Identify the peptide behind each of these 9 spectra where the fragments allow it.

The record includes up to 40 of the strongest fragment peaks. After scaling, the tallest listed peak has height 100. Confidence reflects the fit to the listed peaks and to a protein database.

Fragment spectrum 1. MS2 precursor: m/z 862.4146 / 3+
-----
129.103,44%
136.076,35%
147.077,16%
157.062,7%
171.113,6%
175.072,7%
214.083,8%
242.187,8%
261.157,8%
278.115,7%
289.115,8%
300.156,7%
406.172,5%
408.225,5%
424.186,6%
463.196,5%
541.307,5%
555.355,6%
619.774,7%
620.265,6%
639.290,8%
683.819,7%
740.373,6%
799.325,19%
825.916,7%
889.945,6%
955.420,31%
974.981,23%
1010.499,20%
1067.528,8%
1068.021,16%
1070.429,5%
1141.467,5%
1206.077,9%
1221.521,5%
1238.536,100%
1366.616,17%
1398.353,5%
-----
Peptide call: SSGGYNAGLEGLLKPADGVC[Carbamidomethyl]GC[Propionamide]FNK
P(correct): 75%
Peak identities: y1-H2O 129.10, immonium Y 136.08, a2 147.08, b2-H2O 157.06, GL internal 171.11, b2 175.07, b3-H2O 214.08, LK internal 242.19, y2 261.16, YN internal 278.12, b4 289.12, GLE internal 300.16, GYNA internal 406.17, y3 408.23, y11++ 619.77, y5 639.29, y12++ 683.82, y6 799.33, y16++ 889.95, y8 955.42, y18++ 974.98, y19++ 1010.50, y20++ 1067.53, y20++ isotope 1068.02, y9 1070.43, y10 1141.47, y23++ 1206.08, y11-NH3 1221.52, y11 1238.54, y12 1366.62

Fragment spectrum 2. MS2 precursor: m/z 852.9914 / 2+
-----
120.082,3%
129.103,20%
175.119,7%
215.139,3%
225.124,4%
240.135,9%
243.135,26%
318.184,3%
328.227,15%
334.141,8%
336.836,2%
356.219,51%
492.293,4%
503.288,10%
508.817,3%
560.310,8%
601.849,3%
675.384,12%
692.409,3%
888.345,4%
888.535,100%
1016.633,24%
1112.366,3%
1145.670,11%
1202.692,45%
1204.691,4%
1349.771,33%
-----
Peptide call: [Formyl]-TLLFGEKPVTVFGIR
P(correct): 85%
Close rivals: T[Formyl]LLFGEKPVTVFGIR (5%)
These differ only in where the modification sits.
Peak identities, taking the likeliest candidate: immonium F 120.08, y1 175.12, a2 215.14, b2-H2O 225.12, b2 243.14, LFG internal 318.18, a3 328.23, FGE internal 334.14, b3 356.22, y4 492.29, b4 503.29, y9++ 508.82, b5 560.31, y11++ 601.85, y12++ 675.38, y6 692.41, y8 888.54, y9 1016.63, y10 1145.67, y11 1202.69, y12 1349.77

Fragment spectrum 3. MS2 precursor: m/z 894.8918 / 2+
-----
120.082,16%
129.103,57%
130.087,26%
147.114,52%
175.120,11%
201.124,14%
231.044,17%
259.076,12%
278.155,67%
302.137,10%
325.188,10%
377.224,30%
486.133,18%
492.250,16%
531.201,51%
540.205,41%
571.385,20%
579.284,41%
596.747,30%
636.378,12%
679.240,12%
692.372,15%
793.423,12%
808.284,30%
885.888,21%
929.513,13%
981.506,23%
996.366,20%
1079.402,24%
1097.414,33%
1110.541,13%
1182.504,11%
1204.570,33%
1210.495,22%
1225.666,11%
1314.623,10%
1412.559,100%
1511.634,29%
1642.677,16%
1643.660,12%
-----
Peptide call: M[Oxidation]E[Dehydrated]ESGFESTTISDVMK
P(correct): 70%
Close rivals: M[Oxidation]EE[Dehydrated]SGFESTTISDVMK (10%); M[Oxidation]EES[Dehydrated]GFESTTISDVMK (10%)
These differ only in where the modification sits.
Peak identities, taking the likeliest candidate: immonium F 120.08, y1-H2O 129.10, y1-NH3 130.09, y1 147.11, IS internal 201.12, b2 259.08, y2 278.16, SDV internal 302.14, y3 377.22, y4 492.25, y5 579.28, b6 679.24, y6 692.37, y7 793.42, b7 808.28, precursor-H2O++ 885.89, y9 981.51, b9 996.37, b10-H2O 1079.40, b10 1097.41, y10 1110.54, a11 1182.50, b11 1210.50, y12 1314.62, b13 1412.56, b14 1511.63, b15 1642.68

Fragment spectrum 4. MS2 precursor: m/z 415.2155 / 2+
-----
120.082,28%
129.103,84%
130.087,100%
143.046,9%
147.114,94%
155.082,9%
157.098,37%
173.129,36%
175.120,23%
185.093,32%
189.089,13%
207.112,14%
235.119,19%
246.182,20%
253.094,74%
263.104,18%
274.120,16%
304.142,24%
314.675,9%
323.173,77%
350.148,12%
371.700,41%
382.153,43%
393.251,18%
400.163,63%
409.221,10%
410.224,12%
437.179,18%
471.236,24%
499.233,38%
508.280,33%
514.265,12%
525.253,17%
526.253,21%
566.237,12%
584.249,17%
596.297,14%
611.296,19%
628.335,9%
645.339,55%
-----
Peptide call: SPHDFVK
P(correct): 99%
Peak identities: immonium F 120.08, y1-H2O 129.10, y1-NH3 130.09, y1 147.11, a2 157.10, b2 185.09, PH internal 235.12, y2 246.18, HD internal 253.09, DF internal 263.10, b3-H2O 304.14, y5++ 323.17, PHD internal 350.15, y6++ 371.70, y3 393.25, HDF internal 400.16, b4 437.18, HDFV internal 499.23, y4 508.28, b5-H2O 566.24, b5 584.25, y5 645.34

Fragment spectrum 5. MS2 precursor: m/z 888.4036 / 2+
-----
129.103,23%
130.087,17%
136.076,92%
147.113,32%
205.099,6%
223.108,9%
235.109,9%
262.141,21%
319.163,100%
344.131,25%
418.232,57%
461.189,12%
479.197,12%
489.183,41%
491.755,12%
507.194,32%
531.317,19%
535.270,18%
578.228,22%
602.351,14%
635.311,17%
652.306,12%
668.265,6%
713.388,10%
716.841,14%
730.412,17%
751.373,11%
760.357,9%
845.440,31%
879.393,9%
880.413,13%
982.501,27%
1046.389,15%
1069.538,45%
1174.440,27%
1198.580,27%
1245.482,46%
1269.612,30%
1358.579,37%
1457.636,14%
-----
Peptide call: C[Pyro-carbamidomethyl]ISYAESHDQALVGDK
P(correct): 75%
Peak identities: y1-H2O 129.10, y1-NH3 130.09, immonium Y 136.08, y1 147.11, YA internal 235.11, y2 262.14, y3 319.16, b3 344.13, y4 418.23, a4 479.20, b4-H2O 489.18, y9++ 491.76, b4 507.19, y5 531.32, y10++ 535.27, b5 578.23, y6 602.35, y12++ 635.31, y7-NH3 713.39, y13++ 716.84, y7 730.41, y14++ 760.36, y8 845.44, precursor-H2O++ 879.39, y9 982.50, b9 1046.39, y10 1069.54, b10 1174.44, y11 1198.58, b11 1245.48, y12 1269.61, b12 1358.58, b13 1457.64

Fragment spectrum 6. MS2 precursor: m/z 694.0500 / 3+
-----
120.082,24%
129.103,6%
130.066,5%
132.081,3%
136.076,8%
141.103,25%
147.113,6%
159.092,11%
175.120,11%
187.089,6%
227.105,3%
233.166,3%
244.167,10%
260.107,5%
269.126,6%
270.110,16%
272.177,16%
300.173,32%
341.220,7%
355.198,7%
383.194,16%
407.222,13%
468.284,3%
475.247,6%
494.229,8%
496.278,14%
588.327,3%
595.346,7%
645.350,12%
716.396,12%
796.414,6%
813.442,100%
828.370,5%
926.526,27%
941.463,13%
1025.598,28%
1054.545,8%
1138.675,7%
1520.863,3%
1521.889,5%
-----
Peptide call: IWMQPGDLIVLPAGIYHR at M+1
P(correct): 99%
Peak identities: immonium Y 136.08, immonium W 159.09, y1 175.12, MQ internal 260.11, PGD internal 270.11, a2 272.18, b2 300.17, PGDL internal 383.19, y7++ 407.22, y3 475.25, PGDLI internal 496.28, y4 588.33, PGDLIV internal 595.35, y5 645.35, y6 716.40, y7-NH3 796.41, y7 813.44, b7 828.37, y8 926.53, b8 941.46, y9 1025.60, b9 1054.55, y10 1138.68, y14 1520.86

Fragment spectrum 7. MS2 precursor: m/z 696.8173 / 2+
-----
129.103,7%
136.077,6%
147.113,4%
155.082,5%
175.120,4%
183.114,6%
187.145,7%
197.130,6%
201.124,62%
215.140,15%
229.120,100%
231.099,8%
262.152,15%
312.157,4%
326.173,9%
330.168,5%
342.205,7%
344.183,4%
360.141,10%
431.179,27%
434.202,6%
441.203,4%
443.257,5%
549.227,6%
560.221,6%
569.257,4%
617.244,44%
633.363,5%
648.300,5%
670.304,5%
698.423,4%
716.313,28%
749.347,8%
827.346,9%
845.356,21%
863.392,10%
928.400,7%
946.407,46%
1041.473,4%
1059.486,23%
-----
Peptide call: LDNWNTVDGDSR at M+1
P(correct): 99%
Peak identities: y1 175.12, a2 201.12, b2 229.12, y2 262.15, y4 434.20, y5 549.23, y6 648.30, y7 749.35, y8 863.39

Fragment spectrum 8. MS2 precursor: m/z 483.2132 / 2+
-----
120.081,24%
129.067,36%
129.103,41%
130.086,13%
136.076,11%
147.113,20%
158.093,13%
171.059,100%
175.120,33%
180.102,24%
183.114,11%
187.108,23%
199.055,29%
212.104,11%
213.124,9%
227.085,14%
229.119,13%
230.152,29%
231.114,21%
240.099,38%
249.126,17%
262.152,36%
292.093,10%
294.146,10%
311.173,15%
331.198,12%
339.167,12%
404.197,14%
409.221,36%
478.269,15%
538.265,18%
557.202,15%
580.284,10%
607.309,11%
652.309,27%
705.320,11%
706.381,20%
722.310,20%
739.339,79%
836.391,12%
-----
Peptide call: no reliable match

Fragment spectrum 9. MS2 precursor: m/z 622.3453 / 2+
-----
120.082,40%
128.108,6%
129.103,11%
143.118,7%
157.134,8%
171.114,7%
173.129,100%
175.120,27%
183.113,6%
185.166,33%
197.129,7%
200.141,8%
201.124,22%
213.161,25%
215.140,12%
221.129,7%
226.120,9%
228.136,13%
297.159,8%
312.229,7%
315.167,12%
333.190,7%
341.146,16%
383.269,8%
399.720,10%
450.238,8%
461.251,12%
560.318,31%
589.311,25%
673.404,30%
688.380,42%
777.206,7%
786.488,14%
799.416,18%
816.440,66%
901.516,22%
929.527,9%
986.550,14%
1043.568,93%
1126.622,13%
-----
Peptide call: SIGGIQVD[Dehydrated]GLFR
P(correct): 85%
Peak identities: immonium F 120.08, IG-CO internal 143.12, IG internal 171.11, a2 173.13, y1 175.12, b2-H2O 183.11, QV-CO internal 200.14, b2 201.12, QV internal 228.14, b4-H2O 297.16, b4 315.17, y7-H2O++ 399.72, y5 589.31, y6 688.38, y7-NH3 799.42, y7 816.44, y8 929.53, y9 986.55, y10 1043.57

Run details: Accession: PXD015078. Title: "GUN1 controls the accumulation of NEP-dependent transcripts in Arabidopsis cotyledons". The sample originates from Arabidopsis thaliana. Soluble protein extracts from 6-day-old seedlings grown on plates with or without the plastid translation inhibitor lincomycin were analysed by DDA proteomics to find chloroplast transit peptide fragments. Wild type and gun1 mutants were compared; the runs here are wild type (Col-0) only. For digestion, trypsin was used. The mass spectrometer was Q Exactive.